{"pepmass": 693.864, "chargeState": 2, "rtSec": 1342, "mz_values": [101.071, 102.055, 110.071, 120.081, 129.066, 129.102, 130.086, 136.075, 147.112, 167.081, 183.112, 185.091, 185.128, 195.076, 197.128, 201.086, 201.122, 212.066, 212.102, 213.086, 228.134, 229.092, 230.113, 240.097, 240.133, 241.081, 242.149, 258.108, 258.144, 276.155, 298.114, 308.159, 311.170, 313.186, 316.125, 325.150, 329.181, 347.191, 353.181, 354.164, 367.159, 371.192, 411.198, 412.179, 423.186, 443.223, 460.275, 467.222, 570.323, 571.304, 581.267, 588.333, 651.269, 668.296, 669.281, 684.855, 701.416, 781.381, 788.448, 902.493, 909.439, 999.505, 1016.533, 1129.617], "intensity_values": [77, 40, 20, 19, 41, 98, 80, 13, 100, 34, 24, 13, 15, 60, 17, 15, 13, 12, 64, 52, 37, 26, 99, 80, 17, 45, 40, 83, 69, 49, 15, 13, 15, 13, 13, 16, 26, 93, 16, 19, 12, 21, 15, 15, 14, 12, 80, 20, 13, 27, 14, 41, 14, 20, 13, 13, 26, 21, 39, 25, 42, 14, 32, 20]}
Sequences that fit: {"QELNNSLQLAEK": "99%"}
Modified residues: none
Theoretical neutral mass: 1385.7151 Da
Intensity explained: 78%
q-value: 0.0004
Organism: Equus caballus
Residues the ladder does not order: Q1-E2
Peak identities: 101.071 a1, 102.055 imm. E, 129.102 y1-H2O, 130.086 y1-NH3, 147.112 y1, 183.112 int SL-H2O, 185.128 int LA, 201.086 int AE, 201.122 int SL, 228.134 int LN, 229.092 int NN, 230.113 a2, 240.097 b2-H2O, 241.081 b2-NH3, 242.149 int LQ, 258.108 b2, 258.144 y2-H2O, 276.155 y2, 298.114 int NNS-H2O, 313.186 int QLA, 316.125 int NNS, 329.181 y3-H2O, 347.191 y3, 353.181 b3-H2O, 354.164 b3-NH3, 371.192 b3, 443.223 int NSLQ, 460.275 y4, 467.222 b4-H2O, 570.323 y5-H2O, 571.304 y5-NH3, 581.267 b5-H2O, 588.333 y5, 668.296 b6-H2O, 669.281 b6-NH3, 684.855 precursor-H2O 2+, 701.416 y6, 781.381 b7-H2O, 788.448 y7, 902.493 y8, 909.439 b8-H2O, 999.505 y9-NH3, 1016.533 y9, 1129.617 y10

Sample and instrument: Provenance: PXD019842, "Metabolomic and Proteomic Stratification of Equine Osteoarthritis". Taxonomy: Equus caballus. The sample: material: synovial fluid; extract: ProteoMiner depleted. enzyme=trypsin. Note that the instrument was Q Exactive.